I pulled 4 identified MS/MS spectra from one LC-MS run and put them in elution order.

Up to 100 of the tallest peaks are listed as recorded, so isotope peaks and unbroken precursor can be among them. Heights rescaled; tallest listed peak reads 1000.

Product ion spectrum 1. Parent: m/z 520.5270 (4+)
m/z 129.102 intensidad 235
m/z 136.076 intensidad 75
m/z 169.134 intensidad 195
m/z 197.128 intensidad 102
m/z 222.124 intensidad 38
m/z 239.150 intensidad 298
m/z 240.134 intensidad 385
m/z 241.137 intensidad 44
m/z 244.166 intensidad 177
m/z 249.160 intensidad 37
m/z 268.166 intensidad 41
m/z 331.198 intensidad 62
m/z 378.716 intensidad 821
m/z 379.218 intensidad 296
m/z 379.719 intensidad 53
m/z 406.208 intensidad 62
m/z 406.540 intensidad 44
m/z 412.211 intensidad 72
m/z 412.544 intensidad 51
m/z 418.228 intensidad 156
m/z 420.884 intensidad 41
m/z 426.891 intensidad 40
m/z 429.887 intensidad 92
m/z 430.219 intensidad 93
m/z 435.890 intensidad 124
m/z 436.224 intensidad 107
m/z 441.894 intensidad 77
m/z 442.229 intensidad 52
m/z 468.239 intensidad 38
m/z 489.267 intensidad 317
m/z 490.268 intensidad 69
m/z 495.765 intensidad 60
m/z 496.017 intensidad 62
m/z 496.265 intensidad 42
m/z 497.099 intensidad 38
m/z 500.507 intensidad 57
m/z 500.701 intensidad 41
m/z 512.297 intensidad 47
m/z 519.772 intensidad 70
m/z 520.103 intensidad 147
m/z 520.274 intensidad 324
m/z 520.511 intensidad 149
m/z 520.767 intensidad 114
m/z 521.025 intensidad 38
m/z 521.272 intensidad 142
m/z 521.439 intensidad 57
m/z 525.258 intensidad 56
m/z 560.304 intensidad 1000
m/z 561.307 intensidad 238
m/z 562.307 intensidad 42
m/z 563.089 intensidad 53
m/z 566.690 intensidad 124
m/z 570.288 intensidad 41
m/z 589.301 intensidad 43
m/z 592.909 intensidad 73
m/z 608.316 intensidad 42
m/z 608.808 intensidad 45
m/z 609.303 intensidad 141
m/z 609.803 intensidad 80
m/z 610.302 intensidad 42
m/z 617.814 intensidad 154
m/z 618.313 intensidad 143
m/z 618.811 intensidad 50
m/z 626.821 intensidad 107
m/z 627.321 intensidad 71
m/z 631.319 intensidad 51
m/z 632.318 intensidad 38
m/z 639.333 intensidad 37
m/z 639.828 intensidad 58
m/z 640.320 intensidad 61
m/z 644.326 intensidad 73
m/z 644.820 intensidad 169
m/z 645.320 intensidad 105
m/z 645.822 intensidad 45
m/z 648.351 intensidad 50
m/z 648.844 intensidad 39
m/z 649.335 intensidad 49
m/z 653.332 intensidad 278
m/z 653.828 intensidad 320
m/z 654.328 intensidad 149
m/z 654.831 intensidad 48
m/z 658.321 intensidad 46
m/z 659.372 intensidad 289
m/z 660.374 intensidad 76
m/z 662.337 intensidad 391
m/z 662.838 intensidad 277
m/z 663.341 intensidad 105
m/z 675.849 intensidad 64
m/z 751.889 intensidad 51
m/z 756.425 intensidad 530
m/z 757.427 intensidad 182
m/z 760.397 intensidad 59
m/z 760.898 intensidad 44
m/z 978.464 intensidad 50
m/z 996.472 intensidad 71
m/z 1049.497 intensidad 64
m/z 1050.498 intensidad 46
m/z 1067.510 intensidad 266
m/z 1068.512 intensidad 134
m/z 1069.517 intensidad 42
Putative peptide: QKPPSQKQDGGTAPVAASSPK, high, 99%
Calculated mass: 2078.0756 Da; Mass error: +1.6 ppm; Explained intensity: 65%; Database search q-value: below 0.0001
Peak assignments:
- y_2+, 244.166
- y_3+, 331.198
- y_4+, 418.228
- y_5+, 489.267
- y_6+, 560.304
- y_7+, 659.372
- y_8+, 756.425
- y_8++, 378.716
- y_19+++, 608.316
- b_12++, 626.821
- b_13++, 662.337
- b_13+++, 441.894
- b_15++, 760.397
- y_1-H2O+, 129.102
- y_13-H2O++, 570.288
- b_2-H2O+, 239.150
- b_2-NH3+, 240.134
- b_6-H2O+, 648.351
- b_6-NH3+, 649.335
- b_12-H2O++, 617.814
- b_13-H2O++, 653.332
- b_13-NH3++, 653.828
- b_15-NH3++, 751.889
- internal PV-CO, 169.134
- internal PV, 197.128
- internal APV, 268.166
- b_2-NH3+ isotope, 241.137
- y_8++ isotope, 379.218
- y_8++ 2nd isotope, 379.719
- b_13+++ isotope, 442.229
- y_5+ isotope, 490.268
- y_6+ isotope, 561.307
- y_6+ 2nd isotope, 562.307
- b_12-H2O++ isotope, 618.313
- b_12-H2O++ 2nd isotope, 618.811
- b_12++ isotope, 627.321
- b_13-NH3++ isotope, 654.328
- b_13-NH3++ 2nd isotope, 654.831
- y_7+ isotope, 660.374
- b_13++ isotope, 662.838
- b_13++ 2nd isotope, 663.341
- y_8+ isotope, 757.427
- b_15++ isotope, 760.898

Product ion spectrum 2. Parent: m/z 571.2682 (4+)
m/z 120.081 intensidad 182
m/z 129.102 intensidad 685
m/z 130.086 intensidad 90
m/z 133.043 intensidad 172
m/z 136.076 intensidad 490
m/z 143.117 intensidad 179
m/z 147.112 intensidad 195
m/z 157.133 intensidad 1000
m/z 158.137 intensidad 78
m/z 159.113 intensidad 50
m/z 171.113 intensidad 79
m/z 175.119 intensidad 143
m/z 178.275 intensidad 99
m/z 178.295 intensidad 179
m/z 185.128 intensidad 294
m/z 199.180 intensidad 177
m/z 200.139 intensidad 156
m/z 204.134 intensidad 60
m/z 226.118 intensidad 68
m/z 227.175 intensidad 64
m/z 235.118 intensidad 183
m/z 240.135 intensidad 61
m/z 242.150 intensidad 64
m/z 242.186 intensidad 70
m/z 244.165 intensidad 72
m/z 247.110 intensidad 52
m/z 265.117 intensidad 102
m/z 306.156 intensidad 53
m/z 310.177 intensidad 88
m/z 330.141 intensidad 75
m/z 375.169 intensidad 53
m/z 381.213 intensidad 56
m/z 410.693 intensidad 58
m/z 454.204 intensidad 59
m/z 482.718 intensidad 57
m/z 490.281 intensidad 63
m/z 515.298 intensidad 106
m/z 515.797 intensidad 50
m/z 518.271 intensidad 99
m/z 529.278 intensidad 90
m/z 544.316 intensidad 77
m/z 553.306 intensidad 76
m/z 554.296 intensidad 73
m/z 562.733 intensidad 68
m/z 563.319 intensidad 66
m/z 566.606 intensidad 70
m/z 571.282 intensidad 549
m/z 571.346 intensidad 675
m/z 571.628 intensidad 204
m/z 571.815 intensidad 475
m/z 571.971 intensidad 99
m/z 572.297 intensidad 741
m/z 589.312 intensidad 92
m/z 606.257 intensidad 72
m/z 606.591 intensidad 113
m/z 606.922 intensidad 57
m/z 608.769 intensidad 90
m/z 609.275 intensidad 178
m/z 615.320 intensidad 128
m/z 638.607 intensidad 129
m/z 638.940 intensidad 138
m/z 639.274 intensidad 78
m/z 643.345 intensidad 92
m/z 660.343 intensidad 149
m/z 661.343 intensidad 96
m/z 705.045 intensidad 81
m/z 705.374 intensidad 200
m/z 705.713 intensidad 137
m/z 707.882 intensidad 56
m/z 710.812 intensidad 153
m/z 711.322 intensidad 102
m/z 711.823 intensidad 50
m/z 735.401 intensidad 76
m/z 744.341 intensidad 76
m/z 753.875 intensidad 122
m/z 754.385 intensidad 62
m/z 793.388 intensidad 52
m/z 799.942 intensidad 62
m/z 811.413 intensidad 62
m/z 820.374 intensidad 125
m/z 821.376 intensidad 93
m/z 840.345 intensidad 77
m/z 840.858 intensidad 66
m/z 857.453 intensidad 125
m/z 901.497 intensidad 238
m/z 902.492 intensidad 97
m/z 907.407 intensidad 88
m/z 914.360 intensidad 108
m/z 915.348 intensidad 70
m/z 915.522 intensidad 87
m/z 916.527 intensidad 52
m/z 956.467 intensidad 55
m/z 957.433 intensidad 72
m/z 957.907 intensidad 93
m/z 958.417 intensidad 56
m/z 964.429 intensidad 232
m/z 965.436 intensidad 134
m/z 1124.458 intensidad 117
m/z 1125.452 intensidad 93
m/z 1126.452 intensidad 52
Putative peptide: AIIAPHAGYTYC[+57.0215]GSC[+57.0215]AAHAYK, high, 99%
Calculated mass: 2281.0408 Da; Mass error: +1.2 ppm; Explained intensity: 39%; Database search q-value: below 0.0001
Peak assignments:
- y_1+, 147.112
- y_2+, 310.177
- y_3+, 381.213
- y_4+, 518.271
- y_5+, 589.312
- y_6+, 660.343
- y_7+, 820.374
- y_7++, 410.693
- y_8+, 907.407
- y_8++, 454.204
- y_9+, 964.429
- y_9++, 482.718
- y_10+, 1124.458
- y_10++, 562.733
- y_15++, 840.345
- y_16+++, 606.257
- y_17+++, 638.607
- b_2+, 185.128
- y_1-H2O+, 129.102
- y_1-NH3+, 130.086
- a_2+, 157.133
- internal APH, 306.156
- C(cam) immonium, 133.043
- Y immonium, 136.076
- a_2+ isotope, 158.137
- y_16+++ isotope, 606.591
- y_16+++ 2nd isotope, 606.922
- y_17+++ isotope, 638.940
- y_17+++ 2nd isotope, 639.274
- y_6+ isotope, 661.343
- y_7+ isotope, 821.376
- y_9+ isotope, 965.436
- y_10+ isotope, 1125.452
- y_10+ 2nd isotope, 1126.452

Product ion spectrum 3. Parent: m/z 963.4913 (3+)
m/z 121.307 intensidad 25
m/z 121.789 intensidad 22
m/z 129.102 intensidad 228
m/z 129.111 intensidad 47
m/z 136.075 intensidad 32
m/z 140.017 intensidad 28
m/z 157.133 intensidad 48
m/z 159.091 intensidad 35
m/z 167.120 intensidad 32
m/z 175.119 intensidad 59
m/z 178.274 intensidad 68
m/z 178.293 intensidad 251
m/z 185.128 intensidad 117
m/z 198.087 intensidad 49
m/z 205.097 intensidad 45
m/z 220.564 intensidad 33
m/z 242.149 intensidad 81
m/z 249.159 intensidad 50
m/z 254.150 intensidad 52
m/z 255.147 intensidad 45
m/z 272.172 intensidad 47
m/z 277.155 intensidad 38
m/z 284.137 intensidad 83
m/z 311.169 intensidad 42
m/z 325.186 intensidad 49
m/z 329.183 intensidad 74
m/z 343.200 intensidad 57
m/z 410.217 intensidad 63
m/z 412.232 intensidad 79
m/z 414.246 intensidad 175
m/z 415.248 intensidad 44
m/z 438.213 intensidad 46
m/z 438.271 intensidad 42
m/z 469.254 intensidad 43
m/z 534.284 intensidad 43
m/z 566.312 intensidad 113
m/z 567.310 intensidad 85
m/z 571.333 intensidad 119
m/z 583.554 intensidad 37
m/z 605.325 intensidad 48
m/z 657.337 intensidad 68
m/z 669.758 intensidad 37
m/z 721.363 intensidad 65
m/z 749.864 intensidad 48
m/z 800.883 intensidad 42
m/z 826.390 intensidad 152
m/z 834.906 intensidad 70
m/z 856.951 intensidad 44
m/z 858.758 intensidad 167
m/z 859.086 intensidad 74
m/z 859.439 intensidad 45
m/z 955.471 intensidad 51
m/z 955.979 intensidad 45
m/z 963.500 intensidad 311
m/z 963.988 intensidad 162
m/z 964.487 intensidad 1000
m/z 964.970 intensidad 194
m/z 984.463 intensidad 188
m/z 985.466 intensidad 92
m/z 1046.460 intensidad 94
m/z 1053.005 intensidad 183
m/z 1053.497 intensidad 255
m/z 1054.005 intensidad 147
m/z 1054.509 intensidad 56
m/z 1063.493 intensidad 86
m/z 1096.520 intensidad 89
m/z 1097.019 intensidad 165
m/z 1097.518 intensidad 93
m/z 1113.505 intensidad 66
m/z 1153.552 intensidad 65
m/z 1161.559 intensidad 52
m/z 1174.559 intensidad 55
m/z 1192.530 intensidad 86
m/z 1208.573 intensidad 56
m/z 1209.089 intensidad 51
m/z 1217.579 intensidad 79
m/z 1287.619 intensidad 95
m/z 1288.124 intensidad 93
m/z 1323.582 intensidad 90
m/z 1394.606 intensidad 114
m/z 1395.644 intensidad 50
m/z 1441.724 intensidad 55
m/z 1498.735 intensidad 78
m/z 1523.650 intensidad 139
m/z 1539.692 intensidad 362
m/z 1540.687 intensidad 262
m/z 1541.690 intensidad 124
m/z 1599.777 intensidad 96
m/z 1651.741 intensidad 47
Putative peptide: LAASLQISPGPWKPSGGQEPTEAGDAAPR, fairly high, 90%
Calculated mass: 2887.4464 Da; Mass error: +1.9 ppm; Explained intensity: 32%; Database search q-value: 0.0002
Peak assignments:
- y_1+, 175.119
- y_2+, 272.172
- y_4+, 414.246
- y_7+, 657.337
- y_10+, 984.463
- y_11+, 1113.505
- y_16+, 1539.692
- y_21++, 1053.005
- y_22++, 1096.520
- b_2+, 185.128
- b_4+, 343.200
- y_2-NH3+, 255.147
- y_24-NH3++, 1208.573
- b_2-H2O+, 167.120
- b_4-H2O+, 325.186
- b_5-H2O+, 438.271
- a_2+, 157.133
- internal SLQ-H2O, 311.169
- internal SLQ, 329.183
- internal PWK, 412.232
- internal PGPW, 438.213
- internal GPWK, 469.254
- W immonium, 159.091
- y_4+ isotope, 415.248
- y_10+ isotope, 985.466
- y_22++ isotope, 1097.019
- y_22++ 2nd isotope, 1097.518
- y_16+ isotope, 1540.687
- y_16+ 2nd isotope, 1541.690

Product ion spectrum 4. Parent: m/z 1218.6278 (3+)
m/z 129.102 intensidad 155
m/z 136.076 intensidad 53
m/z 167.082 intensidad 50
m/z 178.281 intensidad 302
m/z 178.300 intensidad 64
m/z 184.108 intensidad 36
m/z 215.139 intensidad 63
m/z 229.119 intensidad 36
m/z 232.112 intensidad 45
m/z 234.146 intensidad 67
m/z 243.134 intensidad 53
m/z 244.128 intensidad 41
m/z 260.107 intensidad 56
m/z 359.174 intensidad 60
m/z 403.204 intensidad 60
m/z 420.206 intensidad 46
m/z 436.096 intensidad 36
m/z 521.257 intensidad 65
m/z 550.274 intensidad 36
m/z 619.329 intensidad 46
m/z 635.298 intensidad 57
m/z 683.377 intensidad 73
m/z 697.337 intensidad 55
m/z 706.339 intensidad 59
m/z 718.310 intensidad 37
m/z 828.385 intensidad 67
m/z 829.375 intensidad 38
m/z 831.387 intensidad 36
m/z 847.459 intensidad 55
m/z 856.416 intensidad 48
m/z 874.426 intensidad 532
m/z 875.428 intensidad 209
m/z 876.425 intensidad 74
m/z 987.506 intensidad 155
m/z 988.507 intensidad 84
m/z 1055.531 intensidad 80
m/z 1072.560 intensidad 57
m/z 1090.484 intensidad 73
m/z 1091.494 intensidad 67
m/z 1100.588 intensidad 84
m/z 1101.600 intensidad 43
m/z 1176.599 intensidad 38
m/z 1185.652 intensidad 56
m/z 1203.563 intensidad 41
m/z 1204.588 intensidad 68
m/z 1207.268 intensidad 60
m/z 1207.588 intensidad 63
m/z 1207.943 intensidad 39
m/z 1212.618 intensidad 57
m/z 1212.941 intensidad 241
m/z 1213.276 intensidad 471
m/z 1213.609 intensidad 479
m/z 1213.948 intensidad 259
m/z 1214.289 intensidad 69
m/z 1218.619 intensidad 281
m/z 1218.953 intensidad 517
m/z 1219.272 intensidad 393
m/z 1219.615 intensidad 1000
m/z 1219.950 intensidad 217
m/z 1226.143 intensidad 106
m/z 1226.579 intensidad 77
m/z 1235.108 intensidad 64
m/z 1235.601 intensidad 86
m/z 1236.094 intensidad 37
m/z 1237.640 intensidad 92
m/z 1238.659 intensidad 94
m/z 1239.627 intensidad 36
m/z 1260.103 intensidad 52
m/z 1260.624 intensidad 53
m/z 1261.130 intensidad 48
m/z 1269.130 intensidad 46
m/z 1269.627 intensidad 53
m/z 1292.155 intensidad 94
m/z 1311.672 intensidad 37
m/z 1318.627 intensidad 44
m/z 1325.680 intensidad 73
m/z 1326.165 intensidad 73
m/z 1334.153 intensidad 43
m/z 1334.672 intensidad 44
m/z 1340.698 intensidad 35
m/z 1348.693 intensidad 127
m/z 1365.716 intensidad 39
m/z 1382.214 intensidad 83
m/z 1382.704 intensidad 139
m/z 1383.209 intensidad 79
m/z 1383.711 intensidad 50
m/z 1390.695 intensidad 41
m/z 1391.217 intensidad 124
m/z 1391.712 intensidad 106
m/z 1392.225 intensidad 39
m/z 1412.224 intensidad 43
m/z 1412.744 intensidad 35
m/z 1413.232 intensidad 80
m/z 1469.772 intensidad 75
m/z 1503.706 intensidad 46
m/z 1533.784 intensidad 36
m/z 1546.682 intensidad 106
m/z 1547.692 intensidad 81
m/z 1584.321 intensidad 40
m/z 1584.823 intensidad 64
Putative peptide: QMVETELKLIC[+57.0215]C[+57.0215]DILDVLDKHLIPAANTGESK, high, 99%
Calculated mass: 3652.8514 Da; Mass error: +2.8 ppm; Explained intensity: 57%; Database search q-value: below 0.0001
Peak assignments:
- y_2+, 234.146
- y_4+, 420.206
- y_5+, 521.257
- y_6+, 635.298
- y_7+, 706.339
- y_9+, 874.426
- y_10+, 987.506
- y_11+, 1100.588
- y_12+, 1237.640
- y_12++, 619.329
- y_13++, 683.377
- y_22++, 1235.108
- y_25++, 1412.224
- b_2+, 260.107
- b_3+, 359.174
- b_6+, 718.310
- b_7+, 831.387
- b_9+, 1072.560
- b_10+, 1185.652
- b_22++, 1334.153
- b_23++, 1390.695
- y_1-H2O+, 129.102
- y_9-H2O+, 856.416
- y_13-NH3+, 1348.693
- y_22-NH3++, 1226.579
- b_9-NH3+, 1055.531
- b_21-NH3++, 1269.130
- b_22-NH3++, 1325.680
- b_23-NH3++, 1382.214
- a_2+, 232.112
- precursor-H2O+++, 1212.618
- precursor-NH3+++, 1212.941
- precursor+++, 1218.619
- internal EL-CO, 215.139
- internal VE, 229.119
- internal EL, 243.134
- internal DK, 244.128
- internal C[+57.0215]C[+57.0215]D, 436.096
- y_9+ isotope, 875.428
- y_9+ 2nd isotope, 876.425
- y_10+ isotope, 988.507
- y_11+ isotope, 1101.600
- precursor-NH3+++ isotope, 1213.276
- precursor-NH3+++ 2nd isotope, 1213.609
- precursor-NH3+++ 3rd isotope, 1213.948
- precursor+++ isotope, 1218.953
- y_22++ isotope, 1235.601
- y_22++ 2nd isotope, 1236.094
- b_21-NH3++ isotope, 1269.627
- b_23-NH3++ isotope, 1382.704
- b_23-NH3++ 2nd isotope, 1383.209
- b_23-NH3++ 3rd isotope, 1383.711

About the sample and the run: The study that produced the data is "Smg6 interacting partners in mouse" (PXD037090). In terms of species, the sample is from Mus musculus. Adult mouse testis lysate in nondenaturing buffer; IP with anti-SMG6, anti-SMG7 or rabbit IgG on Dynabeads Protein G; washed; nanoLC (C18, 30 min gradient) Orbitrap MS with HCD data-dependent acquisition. Recorded for this sample: material: chromatoid body from testis; genotype: Smg6 germ-cell conditional knockout (Ngn3-Cre); extract: DDX4 immunoprecipitation (chromatoid body isolation). Protease used: trypsin. Measured on LTQ Orbitrap Elite (HCD).